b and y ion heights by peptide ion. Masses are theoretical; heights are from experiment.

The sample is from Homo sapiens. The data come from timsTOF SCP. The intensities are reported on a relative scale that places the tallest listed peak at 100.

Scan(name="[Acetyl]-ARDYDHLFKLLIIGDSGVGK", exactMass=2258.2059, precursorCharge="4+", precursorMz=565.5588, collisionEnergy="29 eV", m_z=[385.183, 400.670, 447.256, 457.212, 530.746, 594.793, 619.305, 651.336, 663.273, 707.878, 732.389, 764.420, 800.332, 845.473, 913.416], I=[20, 100, 29, 36, 62, 50, 82, 39, 49, 44, 76, 41, 7, 51, 20], ion=["b3+", "b6++", "y5+", "b7++", "b8++", "b9++", "y7+", "b10++", "b5+", "b11++", "y8+", "b12++", "b6+", "y9+", "b7+"])

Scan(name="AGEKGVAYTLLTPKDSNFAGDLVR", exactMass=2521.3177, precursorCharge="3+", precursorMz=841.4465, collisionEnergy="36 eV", m_z=[386.203, 387.271, 439.224, 443.225, 495.766, 502.298, 542.293, 559.320, 602.832, 611.315, 613.330, 630.357, 659.841, 710.365, 715.406, 772.920, 776.394, 777.425, 823.449, 873.457, 873.973, 877.441, 891.468, 978.500, 990.525, 991.023, 1069.068, 1093.527], I=[72, 57, 53, 49, 67, 36, 96, 72, 65, 43, 73, 46, 100, 18, 25, 55, 21, 32, 53, 43, 70, 64, 32, 53, 22, 17, 12, 29], ion=["b4+", "y3+", "b9++", "b5+", "b10++", "y4+", "b6+", "y5+", "b12++", "y11++", "b7+", "y6+", "y12++", "y13++", "b14++", "b15++", "b8+", "y7+", "y15++", "b17++", "y16++", "b9+", "y8+", "y9+", "b10+", "y18++", "y20++", "y10+"])

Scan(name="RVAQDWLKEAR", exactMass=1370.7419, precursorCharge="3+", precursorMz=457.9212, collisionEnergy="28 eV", m_z=[246.156, 256.177, 327.214, 375.199, 401.732, 455.272, 503.294, 570.299, 599.322, 616.378, 756.379, 802.457, 869.463, 917.484], I=[26, 25, 25, 32, 37, 35, 100, 93, 21, 24, 28, 4, 9, 8], ion=["y2+", "b2+", "b3+", "y3+", "y6++", "b4+", "y4+", "b5+", "b10++", "y5+", "b6+", "y6+", "b7+", "y7+"])

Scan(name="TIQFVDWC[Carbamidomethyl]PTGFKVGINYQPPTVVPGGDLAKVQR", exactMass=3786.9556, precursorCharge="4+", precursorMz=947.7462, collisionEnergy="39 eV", m_z=[215.139, 303.178, 343.198, 402.246, 443.759, 472.270, 490.266, 520.796, 530.341, 570.330, 589.334, 601.378, 619.864, 704.361, 714.462, 718.915, 767.441, 790.882, 831.470, 886.510, 890.441, 925.469, 943.532, 970.023, 1040.585, 1050.471, 1128.051, 1139.653, 1533.875], I=[30, 15, 56, 33, 20, 33, 33, 38, 14, 18, 43, 5, 18, 18, 17, 17, 100, 37, 9, 8, 43, 32, 30, 20, 63, 11, 15, 11, 17], ion=["b2+", "y2+", "b3+", "y3+", "y8++", "y9++", "b4+", "y10++", "y4+", "y11++", "b5+", "y5+", "y12++", "b6+", "y6+", "y14++", "y15++", "b13++", "y16++", "y8+", "b7+", "b16++", "y9+", "y18++", "y10+", "b8+", "b19++", "y11+", "y15+"])

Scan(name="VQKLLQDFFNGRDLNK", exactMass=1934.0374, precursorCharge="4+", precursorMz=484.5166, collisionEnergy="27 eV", m_z=[261.156, 356.229, 408.720, 469.313, 482.254, 489.267, 555.788, 613.302, 645.368, 677.331, 781.410, 790.415, 816.432, 963.501], I=[21, 27, 100, 51, 45, 47, 69, 82, 48, 56, 64, 66, 17, 18], ion=["y2+", "b3+", "y7++", "b4+", "y8++", "y4+", "y9++", "y10++", "y5+", "y11++", "b13++", "y13++", "y7+", "y8+"])